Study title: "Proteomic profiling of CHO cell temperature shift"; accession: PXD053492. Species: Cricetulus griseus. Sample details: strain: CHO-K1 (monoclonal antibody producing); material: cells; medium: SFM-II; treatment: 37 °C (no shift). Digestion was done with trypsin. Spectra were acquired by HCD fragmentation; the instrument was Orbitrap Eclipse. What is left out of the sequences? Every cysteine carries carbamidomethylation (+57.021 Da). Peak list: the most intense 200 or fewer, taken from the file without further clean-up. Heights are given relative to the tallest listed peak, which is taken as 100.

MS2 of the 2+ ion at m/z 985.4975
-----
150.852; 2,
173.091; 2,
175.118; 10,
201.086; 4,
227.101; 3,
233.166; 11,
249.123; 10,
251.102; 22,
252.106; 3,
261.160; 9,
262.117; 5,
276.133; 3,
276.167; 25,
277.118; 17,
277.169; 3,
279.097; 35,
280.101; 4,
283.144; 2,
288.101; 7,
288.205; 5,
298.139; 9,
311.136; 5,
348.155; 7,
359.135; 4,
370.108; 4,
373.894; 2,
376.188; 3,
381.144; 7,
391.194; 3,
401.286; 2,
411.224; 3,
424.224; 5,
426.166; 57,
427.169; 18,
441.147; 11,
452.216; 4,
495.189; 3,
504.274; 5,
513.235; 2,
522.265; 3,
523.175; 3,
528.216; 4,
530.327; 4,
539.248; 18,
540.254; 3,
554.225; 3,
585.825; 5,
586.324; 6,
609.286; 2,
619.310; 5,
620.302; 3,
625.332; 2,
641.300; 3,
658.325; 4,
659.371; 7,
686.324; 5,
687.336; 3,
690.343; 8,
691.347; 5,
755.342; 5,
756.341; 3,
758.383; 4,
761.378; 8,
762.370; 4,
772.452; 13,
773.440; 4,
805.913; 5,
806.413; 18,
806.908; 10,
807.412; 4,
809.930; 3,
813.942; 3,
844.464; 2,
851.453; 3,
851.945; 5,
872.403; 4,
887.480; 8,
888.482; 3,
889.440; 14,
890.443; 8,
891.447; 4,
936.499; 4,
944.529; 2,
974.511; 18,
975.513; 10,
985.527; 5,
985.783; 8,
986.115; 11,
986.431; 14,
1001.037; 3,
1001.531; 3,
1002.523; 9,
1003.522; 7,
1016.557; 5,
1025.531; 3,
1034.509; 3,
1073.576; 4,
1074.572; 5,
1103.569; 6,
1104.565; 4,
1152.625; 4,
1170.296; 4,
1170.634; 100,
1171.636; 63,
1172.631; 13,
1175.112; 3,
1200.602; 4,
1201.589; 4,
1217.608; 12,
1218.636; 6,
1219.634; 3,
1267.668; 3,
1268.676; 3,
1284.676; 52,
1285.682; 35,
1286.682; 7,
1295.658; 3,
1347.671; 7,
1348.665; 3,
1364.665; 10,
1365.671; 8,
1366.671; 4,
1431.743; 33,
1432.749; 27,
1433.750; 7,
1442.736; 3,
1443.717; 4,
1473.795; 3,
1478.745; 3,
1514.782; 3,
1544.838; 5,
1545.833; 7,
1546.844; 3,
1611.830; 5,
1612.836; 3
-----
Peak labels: 175.118 y1; 233.166 int FL-CO; 251.102 a2; 252.106 a2 iso1; 261.160 int FL; 262.117 int FN; 279.097 b2; 280.101 b2 iso1; 283.144 int YF-CO; 288.205 y2; 311.136 int YF; 401.286 y3; 424.224 int YFL; 426.166 b3; 427.169 b3 iso1; 530.327 y4; 539.248 b4; 540.254 b4 iso1; 585.825 y10++; 586.324 y10++ iso1; 658.325 a5; 659.371 y5; 686.324 b5; 772.452 y6; 887.480 y7; 888.482 y7 iso1; 974.511 y8; 975.513 y8 iso1; 1073.576 y9; 1074.572 y9 iso1; 1152.625 y10-H2O; 1170.634 y10; 1171.636 y10 iso1; 1172.631 y10 iso2; 1284.676 y11; 1285.682 y11 iso1; 1286.682 y11 iso2; 1431.743 y12; 1432.749 y12 iso1; 1433.750 y12 iso2; 1544.838 y13; 1545.833 y13 iso1; 1546.844 y13 iso2
Suggested sequence: DYFLFNPVSDIEEIIR
ID confidence: 0.99
Alternatives: none
Theoretical neutral mass: 1968.9833 Da
Error: -1.4 ppm
Intensity explained: 58%
Cleavages seen: 14 of 15
Stretches of unproven order: D1-Y2
Another precursor seems to contribute: FEAPEALFQPHLINVEGVGVAELLFNTIQAADIDTR (4+, m/z 985.26): 276.167 y2; 277.118 b2; 348.155 b3; 391.194 y3; 504.274 y4; 690.343 y6; 761.378 y7; 889.440 y8; 1002.523 y9; 1103.569 y10; 1217.608 y11